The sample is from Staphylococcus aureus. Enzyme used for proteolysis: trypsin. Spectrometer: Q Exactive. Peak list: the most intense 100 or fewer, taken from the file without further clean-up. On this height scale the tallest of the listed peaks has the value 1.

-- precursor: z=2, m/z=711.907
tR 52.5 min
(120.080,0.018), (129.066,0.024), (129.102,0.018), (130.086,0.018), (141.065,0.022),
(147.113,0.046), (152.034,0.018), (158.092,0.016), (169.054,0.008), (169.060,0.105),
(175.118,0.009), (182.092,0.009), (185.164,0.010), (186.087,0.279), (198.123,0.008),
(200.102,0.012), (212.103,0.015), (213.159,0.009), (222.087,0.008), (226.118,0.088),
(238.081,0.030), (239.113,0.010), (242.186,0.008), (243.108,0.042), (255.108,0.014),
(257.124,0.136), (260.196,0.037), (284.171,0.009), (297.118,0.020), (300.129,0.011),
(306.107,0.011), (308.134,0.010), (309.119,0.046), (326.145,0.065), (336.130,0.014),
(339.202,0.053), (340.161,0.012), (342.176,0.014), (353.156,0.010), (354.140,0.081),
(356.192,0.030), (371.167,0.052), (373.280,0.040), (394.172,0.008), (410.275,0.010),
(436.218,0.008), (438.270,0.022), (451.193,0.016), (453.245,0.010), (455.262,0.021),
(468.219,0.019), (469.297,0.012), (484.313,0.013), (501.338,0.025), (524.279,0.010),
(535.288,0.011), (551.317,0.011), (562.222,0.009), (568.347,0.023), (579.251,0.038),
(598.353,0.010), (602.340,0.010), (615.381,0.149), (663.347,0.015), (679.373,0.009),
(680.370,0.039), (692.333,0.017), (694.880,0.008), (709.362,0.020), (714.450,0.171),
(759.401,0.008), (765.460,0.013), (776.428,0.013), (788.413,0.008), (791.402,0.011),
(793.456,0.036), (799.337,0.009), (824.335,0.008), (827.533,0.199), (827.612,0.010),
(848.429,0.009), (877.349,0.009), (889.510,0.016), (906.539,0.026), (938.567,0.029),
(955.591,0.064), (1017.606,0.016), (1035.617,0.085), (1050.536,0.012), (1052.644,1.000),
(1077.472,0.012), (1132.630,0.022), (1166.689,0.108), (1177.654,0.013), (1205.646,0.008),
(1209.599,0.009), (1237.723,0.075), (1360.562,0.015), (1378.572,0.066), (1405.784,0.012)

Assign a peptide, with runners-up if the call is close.
1) GQANPQLVNQLLK [0.99]

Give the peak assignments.
- y1 +K, 147.11
- y2 +L, 260.20
- y3 +L, 373.28
- y4 +Q, 501.34
- y5 +N, 615.38
- y6 +V, 714.45
- y7 +L, 827.53
- y8 +Q, 955.59
- y9 +P, 1052.64
- y10 +N, 1166.69
- y11 +A, 1237.72
- b2 +GQ, 186.09
- b3 +A, 257.12
- b4 +N, 371.17
- b5 +P, 468.22
- b7 +QL, 709.36
- b10 +VNQ, 1050.54
- y1-H2O, 129.10
- y1-NH3, 130.09
- y2-H2O, 242.19
- y4-NH3, 484.31
- y5-NH3, 598.35
- y8-NH3, 938.57
- y9-NH3, 1035.62
- b2-NH3, 169.06
- b3-H2O, 239.11
- b4-H2O, 353.16
- b4-NH3, 354.14
- b5-NH3, 451.19
- b6-NH3, 579.25
- b7-NH3, 692.33
- b8-NH3, 791.40
- a2, 158.09
- internal LV-CO, 185.16
- internal PQ-CO, 198.12
- internal QA, 200.10
- internal NP, 212.10
- internal LV, 213.16
- internal PQ, 226.12
- internal NQ, 243.11
- internal PQL, 339.20
- internal NPQ, 340.16
- internal VNQ, 342.18
- internal NQL, 356.19
- internal PQLV, 438.27
- internal NPQL, 453.25
- internal QLVN, 455.26
- internal PQLVNQ, 680.37